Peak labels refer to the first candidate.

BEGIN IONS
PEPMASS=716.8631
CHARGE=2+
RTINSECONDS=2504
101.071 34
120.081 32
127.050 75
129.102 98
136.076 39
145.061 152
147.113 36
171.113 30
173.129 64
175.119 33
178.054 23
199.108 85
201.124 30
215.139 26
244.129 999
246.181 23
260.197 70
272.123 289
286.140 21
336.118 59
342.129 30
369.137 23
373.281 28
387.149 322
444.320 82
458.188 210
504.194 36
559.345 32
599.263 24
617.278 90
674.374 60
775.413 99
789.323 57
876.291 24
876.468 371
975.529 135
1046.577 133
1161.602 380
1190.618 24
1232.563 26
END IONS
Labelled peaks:
- 129.102: y1-18
- 145.061: a1
- 147.113: y1
- 171.113: int AV
- 173.129: int VT-28
- 201.124: int VT
- 244.129: a2
- 260.197: y2
- 272.123: b2
- 286.140: int VDA
- 369.137: b3-18
- 373.281: y3
- 387.149: b3
- 444.320: y4
- 458.188: b4
- 559.345: y5
- 674.374: y6
- 775.413: y7
- 876.468: y8
- 975.529: y9
- 1046.577: y10
- 1161.602: y11
Best match: D(cam)VDAVTTDDAILK
P(correct): 0.50
Alternatives: (cam)-DVDAVTTDDAILK (confidence 0.20)
Localization is not certain.
Precursor neutral mass: 1431.712 Da

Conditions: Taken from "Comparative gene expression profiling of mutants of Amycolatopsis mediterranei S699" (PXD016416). Species sampled: Amycolatopsis mediterranei S699. Conditions of this sample: material: cells. The digestion used trypsin. Mass spectrometer used: Q Exactive.